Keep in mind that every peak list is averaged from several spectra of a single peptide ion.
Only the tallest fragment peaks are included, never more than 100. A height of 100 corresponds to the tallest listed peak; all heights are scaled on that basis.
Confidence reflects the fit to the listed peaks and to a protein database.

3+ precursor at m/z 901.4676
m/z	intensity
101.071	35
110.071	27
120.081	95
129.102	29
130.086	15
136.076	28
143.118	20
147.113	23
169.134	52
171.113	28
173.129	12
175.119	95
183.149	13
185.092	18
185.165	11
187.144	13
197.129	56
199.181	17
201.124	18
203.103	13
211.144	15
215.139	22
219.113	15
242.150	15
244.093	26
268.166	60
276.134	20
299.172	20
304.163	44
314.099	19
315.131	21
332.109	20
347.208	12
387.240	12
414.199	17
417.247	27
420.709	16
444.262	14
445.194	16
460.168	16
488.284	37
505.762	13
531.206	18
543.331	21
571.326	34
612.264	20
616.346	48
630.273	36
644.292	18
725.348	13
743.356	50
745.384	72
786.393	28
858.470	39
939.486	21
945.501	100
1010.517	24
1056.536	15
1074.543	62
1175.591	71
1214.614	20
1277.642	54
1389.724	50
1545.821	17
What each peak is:
175.119  y1
304.163  y2
417.247  y3
488.284  y4
616.346  y5
745.384  y6
858.470  y7
945.501  y8
1074.543  y9
1175.591  y10
1389.724  y12
1545.821  y14
171.113  b2
299.172  b3
414.199  b4
630.273  b6
743.356  b7
939.486  b9
1010.517  b10
1214.614  b12
1056.536  y9-H2O
612.264  b6-H2O
725.348  b7-H2O
143.118  a2
169.134  internal PV-CO
173.129  internal SI-CO
183.149  internal IP-CO
185.092  internal TT-H2O
187.144  internal LT-CO
197.129  internal PV
201.124  internal SI
203.103  internal TT
211.144  internal IP
215.139  internal LT
219.113  internal AF
244.093  internal QD
268.166  internal PVA
276.134  internal AFG
314.099  internal DSE-H2O
315.131  internal AQD
332.109  internal DSE
445.194  internal DSEI
460.168  internal QDSE
571.326  internal PVAFGV
101.071  imm. Q
120.081  imm. F
Likeliest peptide: VAQDSEIPVAFGVLTTESIEQAIER
How sure: 0.99
Elemental formula: C118H192N30O42; Calculated mass: 2701.3810 Da; Matched intensity: 81%; Cleavages seen: 20 of 24; Protein match: 6,7-dimethyl-8-ribityllumazine synthase (ribE, P61714); Position in protein: 104-128; Protein's organism: Escherichia coli; Order not fixed by the main ion series: V1-A2, S5-E6, P8-V9, L14-T15

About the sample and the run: Sample: Escherichia coli. Ion dissociation was performed by HCD.